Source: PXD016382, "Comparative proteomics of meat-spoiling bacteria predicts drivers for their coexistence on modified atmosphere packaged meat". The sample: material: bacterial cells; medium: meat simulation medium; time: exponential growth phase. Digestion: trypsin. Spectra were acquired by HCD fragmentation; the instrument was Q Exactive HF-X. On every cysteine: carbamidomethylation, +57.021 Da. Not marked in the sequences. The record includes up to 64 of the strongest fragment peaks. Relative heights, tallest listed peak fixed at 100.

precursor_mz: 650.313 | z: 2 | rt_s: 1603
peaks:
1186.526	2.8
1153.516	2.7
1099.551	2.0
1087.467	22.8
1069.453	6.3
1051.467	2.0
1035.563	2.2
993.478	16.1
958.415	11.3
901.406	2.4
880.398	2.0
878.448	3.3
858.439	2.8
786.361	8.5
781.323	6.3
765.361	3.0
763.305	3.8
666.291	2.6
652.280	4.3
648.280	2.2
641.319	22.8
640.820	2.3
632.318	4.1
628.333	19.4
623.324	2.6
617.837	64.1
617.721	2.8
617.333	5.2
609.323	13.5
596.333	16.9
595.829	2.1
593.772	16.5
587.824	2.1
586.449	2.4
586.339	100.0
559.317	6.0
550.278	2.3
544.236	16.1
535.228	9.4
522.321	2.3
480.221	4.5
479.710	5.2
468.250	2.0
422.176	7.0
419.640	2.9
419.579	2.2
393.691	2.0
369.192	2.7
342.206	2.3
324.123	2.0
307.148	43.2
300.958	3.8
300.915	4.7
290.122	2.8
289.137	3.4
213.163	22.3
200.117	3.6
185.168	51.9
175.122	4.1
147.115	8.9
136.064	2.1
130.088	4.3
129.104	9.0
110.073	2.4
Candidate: LVEGDHNIDCK 0.99
Modified residues: only the fixed ones | Elemental formula: C53H86N16O20S | Monoisotopic mass: 1298.5925 Da | Intensity explained: 46% | Bonds covered: 9 of 10 | Neutral mass: 1298.611 Da
Marked peaks: imm(H) 110.07 | y1-H2O 129.10 | y1-NH3 130.09 | y1 147.12 | a2 185.17 | b2 213.16 | y2-H2O 289.14 | y2-NH3 290.12 | y2 307.15 | b3 342.21 | y6^2 393.69 | y3 422.18 | y8^2 479.71 | y9-H2O^2 535.23 | y9^2 544.24 | y10^2 593.77 | b7 765.36 | y6 786.36 | b8 878.45 | y7 901.41 | y8 958.42 | b9 993.48 | y9-H2O 1069.45 | y9 1087.47 | b10 1153.52 | y10 1186.53